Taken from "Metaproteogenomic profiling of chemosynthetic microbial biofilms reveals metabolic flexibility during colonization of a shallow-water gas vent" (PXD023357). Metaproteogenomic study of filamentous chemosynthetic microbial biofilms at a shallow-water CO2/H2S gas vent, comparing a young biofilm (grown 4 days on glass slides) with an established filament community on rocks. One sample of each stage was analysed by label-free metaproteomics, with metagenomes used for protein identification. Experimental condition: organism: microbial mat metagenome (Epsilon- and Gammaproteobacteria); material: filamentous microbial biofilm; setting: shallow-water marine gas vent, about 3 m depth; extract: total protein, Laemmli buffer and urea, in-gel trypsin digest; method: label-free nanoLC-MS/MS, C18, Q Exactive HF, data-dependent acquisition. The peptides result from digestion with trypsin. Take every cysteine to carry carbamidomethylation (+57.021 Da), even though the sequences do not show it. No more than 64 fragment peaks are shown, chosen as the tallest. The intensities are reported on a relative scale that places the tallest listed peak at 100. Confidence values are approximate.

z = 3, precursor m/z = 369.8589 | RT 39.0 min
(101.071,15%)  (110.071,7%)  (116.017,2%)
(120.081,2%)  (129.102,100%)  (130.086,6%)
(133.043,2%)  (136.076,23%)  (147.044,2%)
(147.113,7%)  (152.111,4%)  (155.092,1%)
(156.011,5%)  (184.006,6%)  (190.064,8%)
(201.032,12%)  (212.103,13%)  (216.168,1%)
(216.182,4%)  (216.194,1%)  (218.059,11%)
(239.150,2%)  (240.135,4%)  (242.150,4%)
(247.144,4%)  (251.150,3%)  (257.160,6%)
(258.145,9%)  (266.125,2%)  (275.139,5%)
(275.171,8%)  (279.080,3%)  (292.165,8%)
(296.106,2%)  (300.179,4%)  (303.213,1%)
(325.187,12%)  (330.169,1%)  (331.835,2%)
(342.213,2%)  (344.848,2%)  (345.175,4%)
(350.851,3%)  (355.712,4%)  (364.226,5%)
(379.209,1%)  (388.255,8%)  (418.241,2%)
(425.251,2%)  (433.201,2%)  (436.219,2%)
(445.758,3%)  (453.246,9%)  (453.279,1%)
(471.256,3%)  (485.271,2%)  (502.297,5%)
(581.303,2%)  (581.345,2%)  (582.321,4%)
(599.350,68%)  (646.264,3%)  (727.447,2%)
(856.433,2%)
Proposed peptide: GCYKPNIQK (99%)
Chemical formula: C48H78N14O14S
Monoisotopic mass: 1106.5543 Da
Precursor mass error: +0.5 ppm
Bond coverage: 8 of 8
Measured neutral mass: 1106.555 Da
Residues the ladder does not order: none
Ions assigned: 101.071 is Q immonium | 129.102 is y1-H2O | 130.086 is y1-NH3 | 133.043 is C(cam) immonium | 136.076 is Y immonium | 147.113 is y1 | 190.064 is a2 | 218.059 is b2 | 257.160 is y2-H2O | 258.145 is y2-NH3 | 275.171 is y2 | 300.179 is y5++ | 325.187 is internal-PNI | 350.851 is y8+++ | 355.712 is y6-NH3++ | 364.226 is y6++ | 388.255 is y3 | 445.758 is y7++ | 453.246 is internal-PNIQ | 453.279 is internal-KPNI | 485.271 is y4-NH3 | 502.297 is y4 | 582.321 is y5-NH3 | 599.350 is y5 | 727.447 is y6